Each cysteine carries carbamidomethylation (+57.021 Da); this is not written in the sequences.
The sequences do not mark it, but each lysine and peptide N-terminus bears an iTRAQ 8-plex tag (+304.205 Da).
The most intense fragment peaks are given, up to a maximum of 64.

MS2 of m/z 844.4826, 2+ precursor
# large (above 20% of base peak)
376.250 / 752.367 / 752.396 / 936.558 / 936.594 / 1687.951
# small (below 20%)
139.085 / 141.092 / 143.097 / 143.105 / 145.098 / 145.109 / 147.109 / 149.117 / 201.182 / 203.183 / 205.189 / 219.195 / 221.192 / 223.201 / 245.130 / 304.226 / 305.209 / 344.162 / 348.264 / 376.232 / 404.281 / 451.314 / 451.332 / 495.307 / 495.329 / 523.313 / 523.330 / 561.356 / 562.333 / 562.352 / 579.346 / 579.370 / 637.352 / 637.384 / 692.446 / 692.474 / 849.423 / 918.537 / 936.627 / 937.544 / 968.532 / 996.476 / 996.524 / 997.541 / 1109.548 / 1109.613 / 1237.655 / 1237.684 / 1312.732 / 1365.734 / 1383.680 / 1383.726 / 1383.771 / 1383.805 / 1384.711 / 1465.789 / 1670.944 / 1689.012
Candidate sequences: {"AFNDPFIQK": "99%"}
Modified residues: only the fixed ones
Calculated mass: 1686.9555 Da
Precursor mass error: -2.9 ppm
Intensity explained: 32%
Bond coverage: 7 of 8
Protein match: Heat shock protein 105 kDa (HSPA4L, A0ABI7YCK3)
Position in protein: 95-103
Organism: Felis catus
Residues the ladder does not order: P5-F6
What each peak is: b1 at 376.250, y1 at 451.314, a2 at 495.329, b2 at 523.313, y2-NH3 at 562.352, y2 at 579.370, b3 at 637.352, y3 at 692.474, b4 at 752.396, y5 at 936.594, b6 at 996.524, b7 at 1109.613, b8 at 1237.655, y8 at 1312.732

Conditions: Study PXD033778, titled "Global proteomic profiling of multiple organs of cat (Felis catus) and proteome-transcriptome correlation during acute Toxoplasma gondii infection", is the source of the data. Taxon: Felis catus. Recorded for this sample: time: 7 days post-infection. The proteins underwent trypsin digestion. The spectra were recorded on TripleTOF 5600.